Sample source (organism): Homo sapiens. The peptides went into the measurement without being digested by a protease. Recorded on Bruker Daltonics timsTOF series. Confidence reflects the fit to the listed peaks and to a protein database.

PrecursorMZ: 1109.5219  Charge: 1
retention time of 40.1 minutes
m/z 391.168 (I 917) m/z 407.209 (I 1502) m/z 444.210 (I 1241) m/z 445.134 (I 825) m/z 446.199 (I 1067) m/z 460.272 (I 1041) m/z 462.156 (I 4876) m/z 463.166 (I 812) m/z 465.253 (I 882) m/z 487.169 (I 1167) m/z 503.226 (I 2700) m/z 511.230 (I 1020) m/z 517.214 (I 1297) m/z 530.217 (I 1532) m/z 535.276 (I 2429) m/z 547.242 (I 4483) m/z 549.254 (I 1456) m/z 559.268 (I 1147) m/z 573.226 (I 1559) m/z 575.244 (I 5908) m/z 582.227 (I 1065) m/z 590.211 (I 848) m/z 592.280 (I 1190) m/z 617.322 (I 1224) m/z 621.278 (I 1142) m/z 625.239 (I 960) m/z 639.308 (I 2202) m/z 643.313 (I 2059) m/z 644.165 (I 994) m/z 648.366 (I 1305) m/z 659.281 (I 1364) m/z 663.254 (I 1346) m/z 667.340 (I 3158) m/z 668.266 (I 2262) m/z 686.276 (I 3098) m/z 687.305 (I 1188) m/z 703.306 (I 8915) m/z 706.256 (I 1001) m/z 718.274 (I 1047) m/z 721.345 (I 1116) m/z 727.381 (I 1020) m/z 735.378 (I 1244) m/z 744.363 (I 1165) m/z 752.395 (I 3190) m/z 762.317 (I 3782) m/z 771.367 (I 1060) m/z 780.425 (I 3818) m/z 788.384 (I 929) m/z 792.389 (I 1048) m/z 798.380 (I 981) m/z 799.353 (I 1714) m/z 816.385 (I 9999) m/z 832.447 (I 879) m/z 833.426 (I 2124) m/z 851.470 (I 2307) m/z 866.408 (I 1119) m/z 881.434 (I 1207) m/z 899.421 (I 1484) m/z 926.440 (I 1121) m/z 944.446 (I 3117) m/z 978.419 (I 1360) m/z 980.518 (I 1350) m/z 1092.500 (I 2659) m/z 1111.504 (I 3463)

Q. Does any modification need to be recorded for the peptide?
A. Yes. What should be reported: oxidation on M4.

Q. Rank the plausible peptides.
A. {"AENM[+15.9949]IQLQF": "99%"}

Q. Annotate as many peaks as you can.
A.
- b4-NH3, 445.134
- b4, 462.156
- b4 M+1, 463.166
- int NM[+15.9949]IQ, 503.226
- y4, 535.276
- a5, 547.242
- b5, 575.244
- b6-CH4SO, 639.308
- y5, 648.366
- b6-NH3, 686.276
- b6, 703.306
- b7-CH4SO, 752.395
- a7, 788.384
- b7-H2O, 798.380
- b7-NH3, 799.353
- b7, 816.385
- b8-H2O, 926.440
- b8, 944.446
- precursor-NH3, 1092.500

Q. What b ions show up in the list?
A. b4, b5, b6, b7 and b8.